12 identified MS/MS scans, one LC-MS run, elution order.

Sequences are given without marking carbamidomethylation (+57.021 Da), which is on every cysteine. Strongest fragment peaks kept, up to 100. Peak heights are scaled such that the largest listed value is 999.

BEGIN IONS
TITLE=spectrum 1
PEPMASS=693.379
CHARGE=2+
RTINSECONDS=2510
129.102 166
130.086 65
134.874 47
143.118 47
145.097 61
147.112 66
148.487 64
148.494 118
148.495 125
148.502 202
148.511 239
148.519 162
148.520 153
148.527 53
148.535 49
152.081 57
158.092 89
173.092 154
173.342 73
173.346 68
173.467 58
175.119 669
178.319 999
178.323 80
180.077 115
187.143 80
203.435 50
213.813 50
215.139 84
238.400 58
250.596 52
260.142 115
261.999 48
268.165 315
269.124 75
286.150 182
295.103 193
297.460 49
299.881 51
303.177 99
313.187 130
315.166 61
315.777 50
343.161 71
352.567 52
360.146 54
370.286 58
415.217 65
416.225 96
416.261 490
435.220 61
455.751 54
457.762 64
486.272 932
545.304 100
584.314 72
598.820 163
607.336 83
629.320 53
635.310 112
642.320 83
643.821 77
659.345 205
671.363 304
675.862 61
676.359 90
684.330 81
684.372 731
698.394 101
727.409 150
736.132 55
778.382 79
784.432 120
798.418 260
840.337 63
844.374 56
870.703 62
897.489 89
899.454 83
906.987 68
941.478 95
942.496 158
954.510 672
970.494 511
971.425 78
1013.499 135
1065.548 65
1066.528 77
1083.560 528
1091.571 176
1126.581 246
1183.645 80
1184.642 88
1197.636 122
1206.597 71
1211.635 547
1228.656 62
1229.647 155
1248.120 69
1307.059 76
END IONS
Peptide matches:
  ATLEGVRNELQR (confidence 0.99)
Theoretical neutral mass: 1384.7423 Da
Share of listed intensity explained: 48%
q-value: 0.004
Peaks accounted for:
145.097	a2
158.092	y1-17
173.092	b2
175.119	y1
187.143	int(TL-28)
215.139	int(TL)
268.165	b3-18
286.150	y2-17
303.177	y2
415.217	b4
416.261	y3
457.762	y7^2+
486.272	y8^2+
545.304	y4
598.820	y10-17^2+
607.336	y10^2+
642.320	y5-17
659.345	y5
684.372	parent-18^2+
727.409	b7
798.418	y6-17
897.489	y7-17
942.496	a9
954.510	y8-17
970.494	b9
1183.645	a11
1184.642	a11 iso1
1211.635	b11

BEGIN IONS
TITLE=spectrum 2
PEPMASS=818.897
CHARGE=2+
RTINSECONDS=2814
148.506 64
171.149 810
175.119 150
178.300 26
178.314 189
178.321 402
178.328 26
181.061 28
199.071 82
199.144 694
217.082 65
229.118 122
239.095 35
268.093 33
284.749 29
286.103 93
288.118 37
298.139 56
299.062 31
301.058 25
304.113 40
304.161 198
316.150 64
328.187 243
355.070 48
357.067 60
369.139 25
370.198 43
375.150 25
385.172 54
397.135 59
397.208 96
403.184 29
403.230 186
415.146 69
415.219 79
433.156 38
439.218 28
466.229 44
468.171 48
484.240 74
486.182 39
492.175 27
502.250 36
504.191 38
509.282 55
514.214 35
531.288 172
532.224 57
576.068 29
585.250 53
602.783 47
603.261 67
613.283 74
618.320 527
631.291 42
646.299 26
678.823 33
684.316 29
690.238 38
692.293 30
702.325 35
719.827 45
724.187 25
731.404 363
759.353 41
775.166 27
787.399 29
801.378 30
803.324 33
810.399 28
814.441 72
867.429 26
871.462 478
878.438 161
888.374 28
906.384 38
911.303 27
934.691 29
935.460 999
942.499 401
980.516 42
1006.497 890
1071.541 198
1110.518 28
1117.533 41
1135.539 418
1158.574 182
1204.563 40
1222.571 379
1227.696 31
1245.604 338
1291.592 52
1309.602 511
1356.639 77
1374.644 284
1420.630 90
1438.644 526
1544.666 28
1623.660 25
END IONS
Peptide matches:
  VVESSEAGM[Oxidation]LSQVER (confidence 0.99)
Theoretical neutral mass: 1635.7774 Da
Share of listed intensity explained: 82%
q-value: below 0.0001
Peaks accounted for:
171.149	a2
175.119	y1
199.071	int(ES-18)
199.144	b2
217.082	int(ES)
229.118	int(VE)
286.103	int(ESS-18)
288.118	int(SEA)
298.139	int(VES-18)
304.113	int(ESS)
304.161	y2
316.150	int(VES)
328.187	b3
375.150	int(SSEA)
397.208	b4-18
403.184	int(VESS)
403.230	y3
415.219	b4
433.156	int(ESSE)
484.240	b5-18
502.250	b5
531.288	y4
602.783	y11-18^2+
613.283	b6-18
618.320	y5
631.291	b6
646.299	y12-18^2+
684.316	b7-18
702.325	b7
719.827	y13^2+
731.404	y6
759.353	b8
814.441	y7-64
871.462	y8-64
878.438	y7
888.374	b9-18
906.384	b9
935.460	y8
942.499	y9-64
1006.497	y9
1071.541	y10-64
1117.533	y10-18
1135.539	y10
1158.574	y11-64
1204.563	y11-18
1222.571	y11
1245.604	y12-64
1291.592	y12-18
1309.602	y12
1374.644	y13-64
1420.630	y13-18
1438.644	y13

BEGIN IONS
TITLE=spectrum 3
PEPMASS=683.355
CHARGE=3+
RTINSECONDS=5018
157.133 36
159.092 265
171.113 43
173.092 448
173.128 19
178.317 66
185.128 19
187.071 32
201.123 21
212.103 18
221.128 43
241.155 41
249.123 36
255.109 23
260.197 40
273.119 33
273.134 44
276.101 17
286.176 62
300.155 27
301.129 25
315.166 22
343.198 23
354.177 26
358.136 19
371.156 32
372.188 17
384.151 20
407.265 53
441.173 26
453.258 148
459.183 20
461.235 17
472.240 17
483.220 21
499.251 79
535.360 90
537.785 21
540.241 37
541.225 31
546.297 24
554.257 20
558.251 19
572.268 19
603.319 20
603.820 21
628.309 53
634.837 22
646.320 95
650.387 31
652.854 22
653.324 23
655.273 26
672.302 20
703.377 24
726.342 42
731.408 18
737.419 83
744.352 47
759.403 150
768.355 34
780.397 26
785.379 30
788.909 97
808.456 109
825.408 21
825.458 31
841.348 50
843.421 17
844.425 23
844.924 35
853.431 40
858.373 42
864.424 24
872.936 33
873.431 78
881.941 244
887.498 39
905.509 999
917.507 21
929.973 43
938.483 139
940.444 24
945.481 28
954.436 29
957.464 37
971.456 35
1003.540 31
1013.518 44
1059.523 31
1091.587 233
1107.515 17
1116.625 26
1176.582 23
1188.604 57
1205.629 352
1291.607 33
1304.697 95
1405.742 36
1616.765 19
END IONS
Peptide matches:
  TALGEGNTVNWPASDKFIK (confidence 0.99)
Theoretical neutral mass: 2047.0375 Da
Share of listed intensity explained: 78%
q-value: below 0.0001
Peaks accounted for:
157.133	int(AL-28)
159.092	imm. W
171.113	int(LG)
173.092	b2
173.128	int(TV-28)
185.128	int(AL)
187.071	int(GE)
201.123	int(TV)
255.109	int(GNT-18)
260.197	y2
273.119	int(GNT)
273.134	int(NW-28)
286.176	b3
300.155	int(LGE)
301.129	int(NW)
315.166	int(NTV)
343.198	b4
358.136	int(GEGN)
371.156	int(PASD)
372.188	int(GNTV)
407.265	y3
453.258	y8^2+
472.240	b5
499.251	int(PASDK)
535.360	y4
537.785	y9-17^2+
546.297	y9^2+
603.319	y10^2+
603.820	y10^2+ iso1
646.320	int(PASDKF)
650.387	y5
652.854	y11^2+
703.377	y12^2+
726.342	b8-18
737.419	y6
744.352	b8
780.397	y14-17^2+
788.909	y14^2+
808.456	y7
825.408	b9-18
843.421	b9
844.425	y15-18^2+
844.924	y15-17^2+
853.431	y15^2+
872.936	y16-18^2+
873.431	y16-17^2+
881.941	y16^2+
887.498	y8-18
905.509	y8
929.973	y17-17^2+
938.483	y17^2+
940.444	b10-17
957.464	b10
1091.587	y9
1188.604	y10-17
1205.629	y10
1304.697	y11
1405.742	y12

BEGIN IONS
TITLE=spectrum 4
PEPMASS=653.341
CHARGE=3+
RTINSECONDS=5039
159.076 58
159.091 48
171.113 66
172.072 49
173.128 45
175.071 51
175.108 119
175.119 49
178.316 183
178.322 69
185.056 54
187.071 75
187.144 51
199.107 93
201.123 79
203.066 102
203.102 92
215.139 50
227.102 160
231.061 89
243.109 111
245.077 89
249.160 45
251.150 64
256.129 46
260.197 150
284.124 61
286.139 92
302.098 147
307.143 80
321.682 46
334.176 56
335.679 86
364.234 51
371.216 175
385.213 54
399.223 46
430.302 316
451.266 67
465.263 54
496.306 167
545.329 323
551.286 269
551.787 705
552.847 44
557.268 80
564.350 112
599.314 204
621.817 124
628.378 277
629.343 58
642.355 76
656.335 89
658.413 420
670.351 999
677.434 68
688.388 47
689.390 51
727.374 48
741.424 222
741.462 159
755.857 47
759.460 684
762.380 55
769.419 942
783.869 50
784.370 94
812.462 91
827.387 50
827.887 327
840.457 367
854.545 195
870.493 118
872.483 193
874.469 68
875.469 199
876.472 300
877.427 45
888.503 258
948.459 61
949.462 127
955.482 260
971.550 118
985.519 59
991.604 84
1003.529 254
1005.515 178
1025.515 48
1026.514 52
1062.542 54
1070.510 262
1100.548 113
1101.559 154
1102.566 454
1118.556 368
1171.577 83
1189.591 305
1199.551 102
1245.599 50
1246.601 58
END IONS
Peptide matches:
  IERAEAVADDETLDGLIK (confidence 0.99)
Theoretical neutral mass: 1957.0004 Da
Share of listed intensity explained: 54%
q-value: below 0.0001
Peaks accounted for:
159.076	int(AD-28)
171.113	int(AV)
187.071	int(AD)
187.144	y3^2+
203.066	int(DD-28)
215.139	a2
231.061	int(DD)
245.077	int(DE)
260.197	y2
286.139	int(VAD)
302.098	int(ADD)
335.679	b6^2+
385.213	b7^2+
399.223	int(LDGL)
430.302	y4
545.329	y5
599.314	b5
642.355	a6
658.413	y6
670.351	b6
741.424	a7
755.857	b14-18^2+
759.460	y7
769.419	b7
784.370	b15-18^2+
812.462	a8
840.457	b8
870.493	y8-18
888.503	y8
955.482	b9
985.519	y9-18
1003.529	y9
1070.510	b10
1100.548	y10-18
1101.559	y10-18 iso1
1118.556	y10
1171.577	y11-18
1189.591	y11
1199.551	b11

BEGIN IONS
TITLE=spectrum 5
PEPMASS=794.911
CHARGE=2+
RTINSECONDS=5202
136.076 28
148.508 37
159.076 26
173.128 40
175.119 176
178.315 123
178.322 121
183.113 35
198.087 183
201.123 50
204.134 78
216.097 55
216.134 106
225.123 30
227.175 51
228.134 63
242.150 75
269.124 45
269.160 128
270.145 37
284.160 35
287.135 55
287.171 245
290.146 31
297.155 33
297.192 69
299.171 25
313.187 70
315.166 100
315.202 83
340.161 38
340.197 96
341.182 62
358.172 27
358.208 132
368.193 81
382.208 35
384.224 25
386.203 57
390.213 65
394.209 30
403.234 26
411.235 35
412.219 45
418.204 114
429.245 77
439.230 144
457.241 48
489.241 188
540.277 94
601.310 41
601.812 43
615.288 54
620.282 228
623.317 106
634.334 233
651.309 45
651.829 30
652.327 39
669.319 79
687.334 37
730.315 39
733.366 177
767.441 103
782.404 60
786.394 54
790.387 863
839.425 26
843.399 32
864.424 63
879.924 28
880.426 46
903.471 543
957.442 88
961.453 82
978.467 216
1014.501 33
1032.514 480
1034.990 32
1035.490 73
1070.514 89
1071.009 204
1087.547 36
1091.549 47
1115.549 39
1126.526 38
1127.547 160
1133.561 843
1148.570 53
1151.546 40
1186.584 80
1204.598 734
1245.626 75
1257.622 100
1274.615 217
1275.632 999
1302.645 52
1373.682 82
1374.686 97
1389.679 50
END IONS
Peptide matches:
  SKVFGLNLDYNYR (confidence 0.90)
Theoretical neutral mass: 1587.8045 Da
Share of listed intensity explained: 11%
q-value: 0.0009
Peaks accounted for:
136.076	imm. Y
175.119	y1
216.134	b2
297.192	b3-18
315.202	b3
615.288	y4
730.315	y5
786.394	parent-17^2+
843.399	y6
957.442	y7
1127.547	y9
1274.615	y10
1373.682	y11
1374.686	y11 iso1
Likely co-fragmented peptide: GTGVAATELGLMAGADR [z=2] - b2 159.076, b3 216.097, y2 290.146, b4 315.166, b5 386.203, y4 418.204, b6 457.241, y5 489.241, y6 620.282, b8 687.334, y7 733.366, y8 790.387, y9 903.471, y10 1032.514, y11 1133.561, y12 1204.598, y13 1275.632

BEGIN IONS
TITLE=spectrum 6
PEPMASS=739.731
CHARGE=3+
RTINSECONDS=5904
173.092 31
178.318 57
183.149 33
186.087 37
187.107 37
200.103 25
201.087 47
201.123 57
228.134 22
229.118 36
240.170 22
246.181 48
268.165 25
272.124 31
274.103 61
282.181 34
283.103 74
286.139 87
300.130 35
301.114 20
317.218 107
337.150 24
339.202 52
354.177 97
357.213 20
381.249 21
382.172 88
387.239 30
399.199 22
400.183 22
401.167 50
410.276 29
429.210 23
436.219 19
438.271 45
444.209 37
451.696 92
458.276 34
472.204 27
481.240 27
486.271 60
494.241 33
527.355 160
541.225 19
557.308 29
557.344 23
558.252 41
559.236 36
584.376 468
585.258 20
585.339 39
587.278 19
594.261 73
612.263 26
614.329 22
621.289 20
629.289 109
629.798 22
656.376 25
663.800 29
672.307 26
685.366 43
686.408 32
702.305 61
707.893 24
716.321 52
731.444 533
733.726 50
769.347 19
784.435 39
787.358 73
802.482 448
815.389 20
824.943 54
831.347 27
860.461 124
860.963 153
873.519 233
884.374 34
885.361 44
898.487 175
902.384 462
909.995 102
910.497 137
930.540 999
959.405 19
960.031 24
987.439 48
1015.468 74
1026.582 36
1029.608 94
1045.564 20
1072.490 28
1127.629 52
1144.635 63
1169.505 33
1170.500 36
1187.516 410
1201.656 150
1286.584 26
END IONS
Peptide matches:
  QGNVVASFSSLTKPDSPELIK (confidence 0.90)
Theoretical neutral mass: 2216.1689 Da
Share of listed intensity explained: 15%
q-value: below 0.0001
Peaks accounted for:
186.087	b2
283.103	b3-17
300.130	b3
382.172	b4-17
399.199	b4
481.240	b5-17
686.408	y6
707.893	y13^2+
733.726	parent-18^3+
824.943	y15^2+
860.461	y16^2+
860.963	y16^2+ iso1
898.487	y8
909.995	y17^2+
910.497	y17^2+ iso1
1026.582	y9
1127.629	y10
Likely co-fragmented peptide: AEKDNASADIGDVGAAFGPIAVK [z=3] - b2 201.087, y2 246.181, y3 317.218, b4 444.209, y5 527.355, b5 558.252, y6 584.376, b6 629.289, b7 716.321, y7 731.444, b8 787.358, y8 802.482, y9 873.519, b9 902.384, y10 930.540, b10 1015.468, y11 1029.608, b11 1072.490, y12 1144.635, b12 1187.516, y13 1201.656, b13 1286.584

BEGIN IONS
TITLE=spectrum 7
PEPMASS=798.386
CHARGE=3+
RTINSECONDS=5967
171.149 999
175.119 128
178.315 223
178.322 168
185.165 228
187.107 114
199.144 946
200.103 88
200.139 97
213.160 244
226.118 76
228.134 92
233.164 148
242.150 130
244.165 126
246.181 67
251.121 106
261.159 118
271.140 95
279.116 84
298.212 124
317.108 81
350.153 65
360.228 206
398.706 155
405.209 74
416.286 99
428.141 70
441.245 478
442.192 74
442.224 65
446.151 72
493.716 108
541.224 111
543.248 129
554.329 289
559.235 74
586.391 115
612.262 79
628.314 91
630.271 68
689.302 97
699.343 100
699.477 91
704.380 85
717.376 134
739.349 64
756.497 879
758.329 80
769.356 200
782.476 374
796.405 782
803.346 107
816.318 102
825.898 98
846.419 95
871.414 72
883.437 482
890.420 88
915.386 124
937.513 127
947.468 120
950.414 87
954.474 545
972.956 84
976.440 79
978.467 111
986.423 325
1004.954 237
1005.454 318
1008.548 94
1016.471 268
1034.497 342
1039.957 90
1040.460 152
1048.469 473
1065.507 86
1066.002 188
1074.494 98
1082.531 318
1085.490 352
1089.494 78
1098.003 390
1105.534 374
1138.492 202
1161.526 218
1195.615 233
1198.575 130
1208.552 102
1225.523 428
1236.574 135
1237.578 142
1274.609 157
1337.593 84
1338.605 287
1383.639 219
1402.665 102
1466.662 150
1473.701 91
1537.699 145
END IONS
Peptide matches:
  VVVSGGDELAQLSSTFNHM[Oxidation]TER (confidence 0.99)
Theoretical neutral mass: 2392.1329 Da
Share of listed intensity explained: 38%
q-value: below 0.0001
Peaks accounted for:
171.149	a2
175.119	y1
199.144	b2
298.212	b3
317.108	int(SGGD)
405.209	y3
689.302	y5
739.349	y6-64
769.356	y13^2+
803.346	y6
825.898	y14^2+
890.420	y15^2+
950.414	y7
972.956	y18-64^2+
976.440	y17^2+
1004.954	y18^2+
1005.454	y18^2+ iso1
1016.471	y19-64^2+
1039.957	y19-17^2+
1040.460	y19-17^2+ iso1
1048.469	y19^2+
1066.002	y20-64^2+
1074.494	y9-64
1089.494	y20-17^2+
1098.003	y20^2+
1138.492	y9
1161.526	y10-64
1225.523	y10
1274.609	y11-64
1338.605	y11
1402.665	y12-64
1466.662	y12
1473.701	y13-64
1537.699	y13

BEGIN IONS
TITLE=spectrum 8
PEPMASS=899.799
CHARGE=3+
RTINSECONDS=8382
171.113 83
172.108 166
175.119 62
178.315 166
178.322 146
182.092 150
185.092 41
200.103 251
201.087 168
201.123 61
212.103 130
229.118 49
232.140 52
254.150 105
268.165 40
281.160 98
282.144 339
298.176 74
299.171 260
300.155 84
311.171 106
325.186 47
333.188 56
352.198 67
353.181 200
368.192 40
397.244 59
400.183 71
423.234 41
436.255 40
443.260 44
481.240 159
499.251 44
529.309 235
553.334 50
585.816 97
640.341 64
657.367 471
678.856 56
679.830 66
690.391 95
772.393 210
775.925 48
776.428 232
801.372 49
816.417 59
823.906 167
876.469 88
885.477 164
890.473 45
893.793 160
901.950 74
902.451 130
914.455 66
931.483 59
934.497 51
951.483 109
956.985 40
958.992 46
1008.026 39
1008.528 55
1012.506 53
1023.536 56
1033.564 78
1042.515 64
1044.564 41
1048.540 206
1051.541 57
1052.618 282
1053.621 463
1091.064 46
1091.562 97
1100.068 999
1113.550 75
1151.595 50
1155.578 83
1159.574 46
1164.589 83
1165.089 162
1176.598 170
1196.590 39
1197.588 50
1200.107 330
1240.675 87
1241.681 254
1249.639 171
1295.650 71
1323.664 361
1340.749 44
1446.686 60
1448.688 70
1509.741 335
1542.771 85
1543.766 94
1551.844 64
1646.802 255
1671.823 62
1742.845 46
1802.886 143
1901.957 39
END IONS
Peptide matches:
  QAVAEPSIVGVHWFQYLDQPVTGR (confidence 0.99)
Theoretical neutral mass: 2696.3711 Da
Share of listed intensity explained: 69%
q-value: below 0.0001
Peaks accounted for:
171.113	int(AV)
172.108	a2
175.119	y1
182.092	b2-18
185.092	int(PS)
200.103	b2
201.087	int(AE)
201.123	int(SI)
229.118	int(LD)
232.140	y2
281.160	b3-18
282.144	b3-17
298.176	int(PSI)
299.171	b3
300.155	int(VAE)
325.186	int(QPV)
333.188	y3
352.198	b4-18
353.181	b4-17
397.244	int(PSIV)
481.240	b5-18
499.251	b5
529.309	y5
553.334	int(PSIVGV)
585.816	b12-18^2+
640.341	y6-17
657.367	y6
678.856	b13-18^2+
772.393	y7
816.417	b15-18^2+
823.906	y13^2+
885.477	y8
893.793	parent-18^3+
901.950	y15^2+
902.451	y15^2+ iso1
934.497	b10-18
951.483	y16^2+
1008.026	y17^2+
1008.528	y17^2+ iso1
1012.506	b18-17^2+
1033.564	b11-18
1048.540	y9
1051.541	y18^2+
1091.064	y19-18^2+
1091.562	y19-17^2+
1100.068	y19^2+
1155.578	y20-18^2+
1159.574	y10-17
1164.589	y20^2+
1165.089	y20^2+ iso1
1176.598	y10
1200.107	y21^2+
1249.639	y22^2+
1323.664	y11
1509.741	y12
1646.802	y13
1802.886	y15
1901.957	y16

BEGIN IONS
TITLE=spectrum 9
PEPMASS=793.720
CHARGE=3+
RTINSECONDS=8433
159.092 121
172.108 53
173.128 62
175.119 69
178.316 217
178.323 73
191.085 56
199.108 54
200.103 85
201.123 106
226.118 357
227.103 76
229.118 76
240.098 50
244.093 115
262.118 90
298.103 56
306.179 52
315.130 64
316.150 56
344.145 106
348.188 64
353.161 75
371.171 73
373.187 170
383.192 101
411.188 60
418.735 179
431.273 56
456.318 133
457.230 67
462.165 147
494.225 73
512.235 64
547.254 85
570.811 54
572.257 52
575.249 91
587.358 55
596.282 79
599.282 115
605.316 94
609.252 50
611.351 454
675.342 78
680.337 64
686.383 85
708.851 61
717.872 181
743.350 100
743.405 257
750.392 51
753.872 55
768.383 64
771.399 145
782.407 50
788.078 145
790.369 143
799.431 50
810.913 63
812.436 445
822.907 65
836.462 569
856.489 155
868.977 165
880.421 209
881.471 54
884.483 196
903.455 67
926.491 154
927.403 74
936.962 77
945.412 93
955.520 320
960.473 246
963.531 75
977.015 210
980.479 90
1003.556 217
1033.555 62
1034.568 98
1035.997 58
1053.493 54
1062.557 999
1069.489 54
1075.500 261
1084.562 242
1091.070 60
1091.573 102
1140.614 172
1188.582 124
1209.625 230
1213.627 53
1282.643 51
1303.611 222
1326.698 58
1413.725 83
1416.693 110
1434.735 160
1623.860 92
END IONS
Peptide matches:
  SMQDLPSWPQFPEPQPPLER (confidence 0.90)
Theoretical neutral mass: 2378.1365 Da
Share of listed intensity explained: 34%
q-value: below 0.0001
Peaks accounted for:
159.092	imm. W
175.119	y1
191.085	a2
306.179	y5^2+
353.161	int(PSW-18)
371.171	int(PSW)
373.187	int(PQF)
418.735	y7^2+
462.165	b4
547.254	a5
575.249	b5
596.282	int(PSWPQ)
599.282	int(PQFPE)
605.316	y10^2+
611.351	y5
717.872	y12^2+
743.350	int(PSWPQF)
810.913	y13^2+
836.462	y7
927.403	b8-18
945.412	b8
1062.557	y9
1209.625	y10
1434.735	y12
Likely co-fragmented peptide: GVITREDLAEQSIDDLLDIDGIDEDRAGK [z=4] - y4 431.273, y6 675.342, b7 771.399, y7 790.369, b8 884.483, y8 903.455, b9 955.520, y9 960.473, y10 1075.500, b10 1084.562, y11 1188.582, y12 1303.611, y13 1416.693

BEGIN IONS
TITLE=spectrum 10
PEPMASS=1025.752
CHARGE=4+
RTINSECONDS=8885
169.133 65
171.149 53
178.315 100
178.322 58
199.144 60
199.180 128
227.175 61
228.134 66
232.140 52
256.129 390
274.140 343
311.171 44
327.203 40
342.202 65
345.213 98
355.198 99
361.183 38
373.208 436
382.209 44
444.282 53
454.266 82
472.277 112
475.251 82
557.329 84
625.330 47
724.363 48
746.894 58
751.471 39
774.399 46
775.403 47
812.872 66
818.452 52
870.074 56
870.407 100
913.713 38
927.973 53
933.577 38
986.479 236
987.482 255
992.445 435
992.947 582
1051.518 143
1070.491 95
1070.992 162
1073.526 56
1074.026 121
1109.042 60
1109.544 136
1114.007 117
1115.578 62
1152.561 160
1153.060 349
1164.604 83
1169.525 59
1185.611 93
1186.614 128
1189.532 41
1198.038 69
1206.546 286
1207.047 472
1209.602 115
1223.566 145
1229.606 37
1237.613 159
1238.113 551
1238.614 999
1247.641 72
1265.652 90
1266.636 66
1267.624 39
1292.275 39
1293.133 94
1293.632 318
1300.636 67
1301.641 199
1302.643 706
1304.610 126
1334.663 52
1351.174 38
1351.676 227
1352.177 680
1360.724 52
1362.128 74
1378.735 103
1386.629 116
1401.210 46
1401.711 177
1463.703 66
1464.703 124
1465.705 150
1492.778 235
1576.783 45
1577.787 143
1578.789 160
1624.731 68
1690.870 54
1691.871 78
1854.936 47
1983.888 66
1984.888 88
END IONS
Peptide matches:
  LIDFADPAHALTINPVGQSGVPFDTHYGDQAQSYIEGR (confidence 0.90)
Theoretical neutral mass: 4098.9712 Da
Share of listed intensity explained: 31%
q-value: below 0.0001
Peaks accounted for:
199.180	a2
227.175	b2
232.140	y2
311.171	int(NPV)
342.202	b3
361.183	y3
382.209	int(PVGQ)
724.363	y6
746.894	b14^2+
812.872	y14^2+
870.074	y24^3+
870.407	y24^3+ iso1
992.445	y17^2+
992.947	y17^2+ iso1
1051.518	b10
1070.491	y19^2+
1070.992	y19^2+ iso1
1114.007	y20^2+
1164.604	b11
1169.525	y21-17^2+
1198.038	y22-17^2+
1206.546	y22^2+
1207.047	y22^2+ iso1
1223.566	y11
1247.641	b12-18
1265.652	b12
1304.610	y24^2+
1360.724	b13-18
1378.735	b13
1386.629	y12
1492.778	b14
1624.731	y14
1983.888	y17
1984.888	y17 iso1

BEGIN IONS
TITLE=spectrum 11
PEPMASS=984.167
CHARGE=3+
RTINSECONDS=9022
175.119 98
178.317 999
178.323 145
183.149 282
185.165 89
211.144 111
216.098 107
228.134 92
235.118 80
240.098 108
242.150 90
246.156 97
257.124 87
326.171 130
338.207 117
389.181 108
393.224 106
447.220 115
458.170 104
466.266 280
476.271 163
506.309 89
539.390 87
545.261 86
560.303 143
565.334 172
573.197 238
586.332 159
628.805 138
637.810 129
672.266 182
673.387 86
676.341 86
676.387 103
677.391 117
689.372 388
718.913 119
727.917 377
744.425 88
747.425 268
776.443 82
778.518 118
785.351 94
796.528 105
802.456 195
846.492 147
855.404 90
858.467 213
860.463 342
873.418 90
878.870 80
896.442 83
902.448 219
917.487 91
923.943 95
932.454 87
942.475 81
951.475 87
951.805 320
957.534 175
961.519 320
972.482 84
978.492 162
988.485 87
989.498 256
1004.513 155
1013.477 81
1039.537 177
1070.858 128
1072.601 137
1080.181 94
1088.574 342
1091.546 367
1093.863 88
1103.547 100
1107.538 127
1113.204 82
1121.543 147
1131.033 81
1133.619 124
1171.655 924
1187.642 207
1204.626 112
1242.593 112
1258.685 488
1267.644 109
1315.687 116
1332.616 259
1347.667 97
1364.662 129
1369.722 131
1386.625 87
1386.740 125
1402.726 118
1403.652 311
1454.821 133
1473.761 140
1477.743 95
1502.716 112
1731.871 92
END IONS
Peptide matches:
  QQAM[Oxidation]DVLAPHIEQASQVMVNALLNEGK (confidence 0.99)
Theoretical neutral mass: 2949.4688 Da
Share of listed intensity explained: 22%
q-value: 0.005
Peaks accounted for:
240.098	b2-17
257.124	b2
447.220	y4
458.170	b4-17
545.261	b10-18^2+
560.303	y5
573.197	b5-17
672.266	b6-17
673.387	y6
676.341	int(PHIEQA)
744.425	y7
785.351	b7-17
855.404	b8-18
858.467	y8
873.418	b8
957.534	y9
978.492	parent-17^3+
1039.537	y19^2+
1088.574	y10
1131.033	b21-17^2+
1187.642	y11
1315.687	y25-64^2+
1332.616	b12-17
1347.667	y25^2+
1402.726	y13
1473.761	y14

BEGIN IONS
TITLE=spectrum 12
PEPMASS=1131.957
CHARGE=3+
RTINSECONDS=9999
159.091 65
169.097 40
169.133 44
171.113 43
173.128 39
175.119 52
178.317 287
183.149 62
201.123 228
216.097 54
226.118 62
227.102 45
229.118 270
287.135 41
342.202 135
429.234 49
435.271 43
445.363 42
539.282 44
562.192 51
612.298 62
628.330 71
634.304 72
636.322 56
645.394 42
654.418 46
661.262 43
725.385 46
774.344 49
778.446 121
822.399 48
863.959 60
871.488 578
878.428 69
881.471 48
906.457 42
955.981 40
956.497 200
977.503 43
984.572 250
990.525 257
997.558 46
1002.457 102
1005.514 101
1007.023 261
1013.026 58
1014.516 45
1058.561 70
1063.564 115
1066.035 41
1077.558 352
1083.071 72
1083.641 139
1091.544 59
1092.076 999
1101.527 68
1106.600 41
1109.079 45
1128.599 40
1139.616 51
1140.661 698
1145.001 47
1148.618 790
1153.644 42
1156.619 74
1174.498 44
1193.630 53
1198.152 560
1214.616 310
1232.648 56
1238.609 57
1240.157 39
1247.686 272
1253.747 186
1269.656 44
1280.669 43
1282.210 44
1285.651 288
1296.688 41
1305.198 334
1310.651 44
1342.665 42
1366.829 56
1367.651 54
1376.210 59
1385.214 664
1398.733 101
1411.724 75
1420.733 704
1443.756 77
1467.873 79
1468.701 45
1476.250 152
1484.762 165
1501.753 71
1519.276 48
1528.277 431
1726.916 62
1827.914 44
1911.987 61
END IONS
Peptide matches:
  VNNGEM[Oxidation]LGVEDVKEILAVTLLGVIPESQAVLK (confidence 0.90)
Theoretical neutral mass: 3392.8477 Da
Share of listed intensity explained: 18%
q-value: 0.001
Peaks accounted for:
645.394	y6
661.262	b6
774.344	b7
822.399	b15^2+
871.488	y8
984.572	y9
1005.514	b19-18^2+
1014.516	b19^2+
1083.641	y10
1140.661	y11
1174.498	b11
1253.747	y12
1366.829	y13
1467.873	y14
1827.914	b17

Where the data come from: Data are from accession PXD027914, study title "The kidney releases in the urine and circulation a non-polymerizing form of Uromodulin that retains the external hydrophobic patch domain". Sample details: organism: Homo sapiens; method: Orbitrap Fusion Lumos, trypsin digest, EThcD. Protein digestion was performed with trypsin. Fragmentation was done with HCD.